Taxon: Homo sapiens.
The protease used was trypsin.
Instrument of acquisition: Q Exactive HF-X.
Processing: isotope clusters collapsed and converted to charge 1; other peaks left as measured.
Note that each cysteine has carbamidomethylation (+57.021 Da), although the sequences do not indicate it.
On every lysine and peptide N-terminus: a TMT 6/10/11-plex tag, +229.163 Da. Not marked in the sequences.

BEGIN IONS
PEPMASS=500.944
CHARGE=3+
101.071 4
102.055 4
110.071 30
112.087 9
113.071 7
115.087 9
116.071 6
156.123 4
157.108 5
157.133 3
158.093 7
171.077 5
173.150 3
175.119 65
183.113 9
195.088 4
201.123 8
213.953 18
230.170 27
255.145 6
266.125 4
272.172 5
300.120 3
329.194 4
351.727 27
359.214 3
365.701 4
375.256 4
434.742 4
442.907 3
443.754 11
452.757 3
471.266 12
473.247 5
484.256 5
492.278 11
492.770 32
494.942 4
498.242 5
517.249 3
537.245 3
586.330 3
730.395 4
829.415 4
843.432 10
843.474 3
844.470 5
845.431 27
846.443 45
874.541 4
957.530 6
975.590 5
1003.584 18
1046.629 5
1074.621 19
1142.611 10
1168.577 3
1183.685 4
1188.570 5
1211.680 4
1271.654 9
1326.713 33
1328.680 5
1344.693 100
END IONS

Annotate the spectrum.
175.119 y1+; 1326.713 b8+; 110.071 Imm-H; 230.170 cleaved tag; 1074.621 b6+; 1003.584 b5+; 1142.611 y8+; 112.087 Imm-R-NH3; 158.093 y1-NH3+; 498.242 y4+; 1046.629 a6+; 157.108 y1-H2O+; 975.590 a5+; 874.541 b4+; 1211.680 b7+; 494.942 prec-H2O+++; 1183.685 a7+; 102.055 Imm-E; 359.214 b1+

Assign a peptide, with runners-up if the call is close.
EGTKEAHDR, near certain, 99%

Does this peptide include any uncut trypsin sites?
1 found, after K4.

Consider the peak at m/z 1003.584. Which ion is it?
The signal at m/z 1003.584 corresponds to b5+, namely the first 5 residues (EGTKE), charge 1+.

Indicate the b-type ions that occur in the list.
b1, b4, b5, b6, b7 and b8.